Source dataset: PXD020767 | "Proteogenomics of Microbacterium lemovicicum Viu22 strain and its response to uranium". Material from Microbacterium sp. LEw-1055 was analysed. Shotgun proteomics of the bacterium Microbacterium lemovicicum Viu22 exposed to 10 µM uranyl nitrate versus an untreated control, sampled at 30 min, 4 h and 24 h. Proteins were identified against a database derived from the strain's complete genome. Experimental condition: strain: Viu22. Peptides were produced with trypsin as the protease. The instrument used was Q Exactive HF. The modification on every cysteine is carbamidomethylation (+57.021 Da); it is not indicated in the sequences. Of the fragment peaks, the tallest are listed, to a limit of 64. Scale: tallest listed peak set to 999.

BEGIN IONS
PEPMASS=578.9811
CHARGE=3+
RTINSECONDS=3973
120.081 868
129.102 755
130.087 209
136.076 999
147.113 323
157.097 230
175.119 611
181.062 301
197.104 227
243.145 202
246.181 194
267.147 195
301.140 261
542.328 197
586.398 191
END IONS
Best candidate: KNSLVVDDDYQVLVK
Probability: 90%
Chemical formula: C77H127N19O26
Monoisotopic mass: 1733.9200 Da
Precursor error: +0.9 ppm
Bond coverage: 5 of 14
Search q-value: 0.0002
Neutral mass: 1733.921 Da
Assigned peaks: 129.102 = y1-H2O, 130.087 = y1-NH3, 136.076 = imm(Y), 147.113 = y1, 243.145 = b2, 246.181 = y2, 542.328 = b5, 586.398 = y5